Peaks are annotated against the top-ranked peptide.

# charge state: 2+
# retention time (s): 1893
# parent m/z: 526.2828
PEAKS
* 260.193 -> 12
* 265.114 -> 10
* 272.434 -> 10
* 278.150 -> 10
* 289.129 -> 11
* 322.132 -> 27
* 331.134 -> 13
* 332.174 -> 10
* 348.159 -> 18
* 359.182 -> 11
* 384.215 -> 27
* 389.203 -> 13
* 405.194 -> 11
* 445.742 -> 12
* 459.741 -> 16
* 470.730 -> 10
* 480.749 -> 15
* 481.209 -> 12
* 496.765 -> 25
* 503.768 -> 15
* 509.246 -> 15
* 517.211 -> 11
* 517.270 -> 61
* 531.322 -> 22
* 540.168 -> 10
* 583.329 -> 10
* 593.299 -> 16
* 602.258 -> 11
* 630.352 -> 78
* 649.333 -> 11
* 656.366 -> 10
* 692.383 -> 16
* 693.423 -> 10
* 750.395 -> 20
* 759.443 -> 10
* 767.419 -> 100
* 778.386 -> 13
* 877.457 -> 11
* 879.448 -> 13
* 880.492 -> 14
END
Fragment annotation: y4 = 517.27, y5 +L = 630.35, y6 +H = 767.42, y6^2+ = 384.22, y7 +I = 880.49, b5 = 649.33, b7 +LD = 877.46, y6-17 = 750.40, b3-17 = 405.19
Possible sequences: {"[+57.0215]-NIHLNLDR": "likely, 80%"}
Observed mass: 1050.551 Da

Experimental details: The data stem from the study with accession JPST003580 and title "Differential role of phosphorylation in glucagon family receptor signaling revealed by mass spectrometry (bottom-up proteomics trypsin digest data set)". Species sampled: Homo sapiens. Sample conditions: strain: FreeStyle 293-F; material: cells; treatment: glucagon (1-29); dose: 1 µM; time: 10 min. Digested with trypsin.